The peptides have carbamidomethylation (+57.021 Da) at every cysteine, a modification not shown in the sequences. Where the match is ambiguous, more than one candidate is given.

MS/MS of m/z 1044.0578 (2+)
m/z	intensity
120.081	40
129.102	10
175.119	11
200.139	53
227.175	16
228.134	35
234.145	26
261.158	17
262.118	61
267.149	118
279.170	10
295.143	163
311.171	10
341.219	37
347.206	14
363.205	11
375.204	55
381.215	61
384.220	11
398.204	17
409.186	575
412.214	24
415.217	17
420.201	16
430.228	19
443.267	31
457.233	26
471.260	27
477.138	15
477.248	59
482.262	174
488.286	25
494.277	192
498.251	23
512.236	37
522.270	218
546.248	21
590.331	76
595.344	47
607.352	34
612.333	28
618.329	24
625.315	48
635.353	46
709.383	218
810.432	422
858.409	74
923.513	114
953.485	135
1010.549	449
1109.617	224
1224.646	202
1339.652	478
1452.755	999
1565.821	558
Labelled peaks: 234.145 (y2+ +SK); 381.215 (y3+ +F); 482.262 (y4+ +T); 595.344 (y5+ +L); 709.383 (y6+ +N); 810.432 (y7+ +T); 923.513 (y8+ +I); 1010.549 (y9+ +S); 1109.617 (y10+ +V); 1224.646 (y11+ +D); 1452.755 (y13+ +LD); 1565.821 (y14+ +I); 295.143 (b2+ +FF); 409.186 (b3+ +N); 522.270 (b4+ +I); 635.353 (b5+ +I); 129.102 (y1-H2O+); 363.205 (y3-H2O+); 618.329 (b5-NH3+); 267.149 (a2+); 494.277 (a4+); 200.139 (internal NI-CO); 227.175 (internal II); 228.134 (internal NI); 262.118 (internal FN); 341.219 (internal NII); 375.204 (internal FNI); 415.217 (internal DVSI); 430.228 (internal TNLT); 488.286 (internal FNII); 120.081 (immonium F)
Proposed peptide: FFNIILDDVSITNLTFSK, very high, 99%
Elemental formula: C98H151N21O29
Precursor mass error: +1.1 ppm
Matched intensity: 81%
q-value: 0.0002
Stretches of unproven order: L6-D7, S17-K18

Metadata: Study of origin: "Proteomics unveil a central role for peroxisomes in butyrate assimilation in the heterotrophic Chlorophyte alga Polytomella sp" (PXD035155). The sample analysed here came from Polytomella sp. SAG 198.80. Total cell proteins stacked in 12% SDS-PAGE, in-gel trypsin digestion; nanoLC-MS/MS on Ultimate 3000 RSLCnano with C18 column (80 min gradient) and Q Exactive HF; label-free MS1 quantification. Proteins were digested with trypsin. Tandem mass spectra were obtained on Q Exactive HF.